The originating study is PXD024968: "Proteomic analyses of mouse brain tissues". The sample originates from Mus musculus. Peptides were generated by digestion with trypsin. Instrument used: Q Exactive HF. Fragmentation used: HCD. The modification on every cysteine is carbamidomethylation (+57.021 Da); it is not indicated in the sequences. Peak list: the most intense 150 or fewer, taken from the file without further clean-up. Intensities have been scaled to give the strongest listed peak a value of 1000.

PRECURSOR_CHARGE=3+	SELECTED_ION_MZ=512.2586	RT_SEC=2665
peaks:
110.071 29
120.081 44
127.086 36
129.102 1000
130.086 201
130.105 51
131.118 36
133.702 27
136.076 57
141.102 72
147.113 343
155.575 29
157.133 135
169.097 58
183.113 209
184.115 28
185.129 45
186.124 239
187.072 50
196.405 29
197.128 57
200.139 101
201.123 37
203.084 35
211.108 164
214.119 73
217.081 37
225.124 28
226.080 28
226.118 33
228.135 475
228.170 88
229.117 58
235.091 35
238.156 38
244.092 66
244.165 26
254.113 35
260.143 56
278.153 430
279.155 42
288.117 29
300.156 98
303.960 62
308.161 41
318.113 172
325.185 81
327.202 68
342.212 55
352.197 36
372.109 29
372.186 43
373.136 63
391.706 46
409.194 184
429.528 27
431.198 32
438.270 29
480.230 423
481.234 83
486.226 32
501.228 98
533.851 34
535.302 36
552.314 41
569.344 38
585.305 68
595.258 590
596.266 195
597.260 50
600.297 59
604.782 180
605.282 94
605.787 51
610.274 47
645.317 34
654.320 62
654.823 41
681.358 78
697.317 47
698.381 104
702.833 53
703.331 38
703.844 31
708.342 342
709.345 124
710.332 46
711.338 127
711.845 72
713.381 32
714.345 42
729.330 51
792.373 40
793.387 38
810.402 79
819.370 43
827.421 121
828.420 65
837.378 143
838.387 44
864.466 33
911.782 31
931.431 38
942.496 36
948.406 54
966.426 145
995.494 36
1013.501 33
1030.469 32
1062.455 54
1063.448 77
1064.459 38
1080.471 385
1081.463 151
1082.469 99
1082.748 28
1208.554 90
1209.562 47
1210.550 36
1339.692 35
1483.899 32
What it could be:
#1 LNVKNEELDAMMK	99%
Modifications: none
Chemical formula: C64H111N17O22S2
Precursor error: +0.6 ppm
Intensity explained: 76%
Bond coverage: 12 of 12
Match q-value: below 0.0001
Interpreted peaks:
m/z 129.10: y1-H2O
m/z 130.09: y1-NH3
m/z 130.11: y1-H2O 13C
m/z 147.11: y1
m/z 186.12: int. NV-CO
m/z 187.07: int. DA
m/z 200.14: a2
m/z 201.12: int. LD-CO
m/z 203.08: int. AM
m/z 211.11: b2-NH3
m/z 214.12: int. NV
m/z 226.08: int. NE-H2O
m/z 228.14: b2
m/z 228.17: int. VK
m/z 229.12: int. LD
m/z 244.09: int. NE
m/z 260.14: y2-H2O
m/z 278.15: y2
m/z 279.16: y2 13C
m/z 300.16: int. LDA
m/z 318.11: int. DAM
m/z 327.20: b3
m/z 342.21: int. NVK
m/z 372.19: int. KNE
m/z 373.14: int. NEE
m/z 409.19: y3
m/z 431.20: int. LDAM
m/z 438.27: b4-NH3
m/z 480.23: y4
m/z 481.23: y4 13C
m/z 501.23: int. KNEE
m/z 552.31: b5-NH3
m/z 569.34: b5
m/z 595.26: y5
m/z 596.27: y5 13C
m/z 604.78: y10++
m/z 605.28: y10++ 13C
m/z 605.79: y10++ 13C2
m/z 645.32: y11-H2O++
m/z 654.32: y11++
m/z 654.82: y11++ 13C
m/z 681.36: b6-NH3
m/z 698.38: b6
m/z 702.83: y12-NH3++
m/z 703.33: y12-NH3++ 13C
m/z 708.34: y6
m/z 709.35: y6 13C
m/z 711.34: y12++
m/z 711.85: y12++ 13C
m/z 810.40: b7-NH3
m/z 819.37: y7-H2O
m/z 827.42: b7
m/z 828.42: b7 13C
m/z 837.38: y7
m/z 838.39: y7 13C
m/z 948.41: y8-H2O
m/z 966.43: y8
m/z 1062.46: y9-H2O
m/z 1063.45: y9-NH3
m/z 1064.46: y9-NH3 13C
m/z 1080.47: y9
m/z 1208.55: y10
m/z 1209.56: y10 13C